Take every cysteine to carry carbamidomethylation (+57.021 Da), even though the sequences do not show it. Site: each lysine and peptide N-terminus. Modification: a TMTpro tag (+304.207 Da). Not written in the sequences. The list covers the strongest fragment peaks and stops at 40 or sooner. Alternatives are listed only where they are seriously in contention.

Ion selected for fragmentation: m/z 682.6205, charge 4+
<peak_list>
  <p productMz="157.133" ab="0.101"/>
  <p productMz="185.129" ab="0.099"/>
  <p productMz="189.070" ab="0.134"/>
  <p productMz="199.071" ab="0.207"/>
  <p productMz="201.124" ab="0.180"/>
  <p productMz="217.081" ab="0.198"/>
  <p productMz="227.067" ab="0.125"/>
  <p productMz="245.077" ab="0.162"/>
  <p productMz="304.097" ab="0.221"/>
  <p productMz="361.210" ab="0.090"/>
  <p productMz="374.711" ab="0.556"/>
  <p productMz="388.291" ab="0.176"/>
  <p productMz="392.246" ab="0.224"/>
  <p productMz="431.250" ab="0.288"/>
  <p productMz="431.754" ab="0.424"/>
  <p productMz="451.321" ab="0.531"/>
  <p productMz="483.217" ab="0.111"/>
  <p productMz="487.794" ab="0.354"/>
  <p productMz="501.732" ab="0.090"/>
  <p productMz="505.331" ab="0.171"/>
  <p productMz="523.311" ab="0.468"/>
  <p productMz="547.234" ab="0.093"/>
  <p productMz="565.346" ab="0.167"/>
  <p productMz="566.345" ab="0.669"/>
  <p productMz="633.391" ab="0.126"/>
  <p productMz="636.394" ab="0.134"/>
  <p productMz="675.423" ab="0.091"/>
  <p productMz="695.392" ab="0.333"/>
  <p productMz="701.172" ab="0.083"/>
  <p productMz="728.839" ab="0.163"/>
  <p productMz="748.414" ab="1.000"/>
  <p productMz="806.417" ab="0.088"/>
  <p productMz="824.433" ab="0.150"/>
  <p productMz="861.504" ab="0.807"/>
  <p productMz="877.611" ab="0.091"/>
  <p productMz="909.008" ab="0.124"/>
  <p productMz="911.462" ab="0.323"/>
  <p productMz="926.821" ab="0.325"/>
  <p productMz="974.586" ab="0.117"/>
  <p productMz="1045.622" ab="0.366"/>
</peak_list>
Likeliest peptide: SLQDIIAILGMDELSEEDK
Assignment confidence: high
Molecular formula: C106[13C]14H201N23[15N]4O41S
Calculated monoisotopic mass: 2726.4545 Da
Mass error: -0.6 ppm
Cleavages seen: 13 of 18
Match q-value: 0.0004
Species: Homo sapiens
Precursor neutral mass: 2726.453 Da
Order taken from the database: G10-L14
Assignments:
157.133	internal-IA-CO
185.129	internal-IA
189.070	internal-GM
199.071	internal-SE-H2O
201.124	internal-LS
217.081	internal-SE
227.067	internal-DE-H2O
245.077	internal-DE
304.097	internal-GMD
392.246	b(1)
451.321	y(1)
505.331	b(2)
566.345	y(2)
633.391	b(3)
695.392	y(3)
728.839	y(10)++
748.414	b(4)
806.417	y(4)-H2O
824.433	y(4)
861.504	b(5)
911.462	y(5)
974.586	b(6)
1045.622	b(7)

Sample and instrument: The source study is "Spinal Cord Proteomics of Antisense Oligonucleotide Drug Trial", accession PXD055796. Species sampled: Homo sapiens. Experimental condition: run type: fraction series; material: spinal cord tissue; extract: high-pH reversed-phase peptide fraction; fraction: 05. Protease for the digest: trypsin. Acquired on Orbitrap Astral with HCD.